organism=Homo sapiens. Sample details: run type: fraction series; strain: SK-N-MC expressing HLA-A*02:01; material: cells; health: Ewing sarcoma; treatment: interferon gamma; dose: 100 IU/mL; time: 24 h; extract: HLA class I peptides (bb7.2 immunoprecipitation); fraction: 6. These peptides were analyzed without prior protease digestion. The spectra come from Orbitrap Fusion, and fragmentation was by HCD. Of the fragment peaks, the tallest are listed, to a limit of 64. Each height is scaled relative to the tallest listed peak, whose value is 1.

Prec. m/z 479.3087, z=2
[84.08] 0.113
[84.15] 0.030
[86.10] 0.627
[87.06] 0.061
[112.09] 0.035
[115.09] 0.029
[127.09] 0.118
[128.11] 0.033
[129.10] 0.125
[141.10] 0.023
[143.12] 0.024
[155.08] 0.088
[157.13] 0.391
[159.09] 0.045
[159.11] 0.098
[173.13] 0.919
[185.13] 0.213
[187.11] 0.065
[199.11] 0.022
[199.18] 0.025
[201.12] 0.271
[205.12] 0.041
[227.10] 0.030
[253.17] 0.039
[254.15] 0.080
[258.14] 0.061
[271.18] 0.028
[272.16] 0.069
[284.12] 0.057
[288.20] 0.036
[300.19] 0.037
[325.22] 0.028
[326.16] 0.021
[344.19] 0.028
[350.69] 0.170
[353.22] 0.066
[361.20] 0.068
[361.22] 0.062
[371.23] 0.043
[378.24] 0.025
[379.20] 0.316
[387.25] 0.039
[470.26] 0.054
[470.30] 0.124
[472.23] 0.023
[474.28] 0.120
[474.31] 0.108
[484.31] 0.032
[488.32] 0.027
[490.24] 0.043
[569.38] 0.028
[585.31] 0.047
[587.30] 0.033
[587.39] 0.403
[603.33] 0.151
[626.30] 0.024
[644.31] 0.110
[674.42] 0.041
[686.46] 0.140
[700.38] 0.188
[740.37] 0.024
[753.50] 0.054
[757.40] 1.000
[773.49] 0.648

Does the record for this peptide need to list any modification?
Nope.

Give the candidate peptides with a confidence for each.
ALSVILRSV
Posterior probability: 99%

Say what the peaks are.
y2	205.12
y3	361.22
y4	474.31
y5	587.39
y6	686.46
y7	773.49
y7^2	387.25
b2	185.13
b3	272.16
b4	371.23
b5	484.31
b7	753.50
y2-18	187.11
y3-17	344.19
y5-18	569.38
y7-18^2	378.24
b3-18	254.15
b4-18	353.22
a2	157.13
precursor-18^2	470.30
int LS-28	173.13
int LS	201.12
int LSV	300.19
immonium L/I	86.10
immonium R-17	112.09

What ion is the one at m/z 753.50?
You are looking at b7 at m/z 753.50, which corresponds to the first 7 residues (ALSVILR), charge 1+.